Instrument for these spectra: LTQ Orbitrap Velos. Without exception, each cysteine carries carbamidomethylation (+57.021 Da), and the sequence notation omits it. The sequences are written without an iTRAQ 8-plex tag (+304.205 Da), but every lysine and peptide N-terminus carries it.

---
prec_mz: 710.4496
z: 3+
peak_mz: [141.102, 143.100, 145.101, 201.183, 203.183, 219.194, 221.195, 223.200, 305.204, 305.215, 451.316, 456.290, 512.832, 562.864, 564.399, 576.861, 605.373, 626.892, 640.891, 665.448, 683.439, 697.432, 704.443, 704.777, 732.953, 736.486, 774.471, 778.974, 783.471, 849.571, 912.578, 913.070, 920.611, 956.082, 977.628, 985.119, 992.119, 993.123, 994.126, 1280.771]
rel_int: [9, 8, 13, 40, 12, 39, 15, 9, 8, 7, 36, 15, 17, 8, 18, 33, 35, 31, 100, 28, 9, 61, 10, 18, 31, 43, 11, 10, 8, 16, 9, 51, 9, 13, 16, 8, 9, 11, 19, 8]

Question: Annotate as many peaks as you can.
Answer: whole tag = 305.215, y1 = 451.316, b3 2+ = 456.290, b4 2+ = 512.832, y2 = 564.399, b5 2+ = 576.861, b6 2+ = 605.373, b7 2+ = 640.891, y3 = 665.448, b8 2+ = 697.432, parent-H2O 3+ = 704.443, parent-NH3 3+ = 704.777, b9 2+ = 732.953, y4 = 736.486, b10-H2O 2+ = 774.471, b10 2+ = 783.471, y5 = 849.571, y6 = 920.611, y7 = 977.628, b7 = 1280.771

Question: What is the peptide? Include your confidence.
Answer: {"KSSLQGAIATLK": "99%"}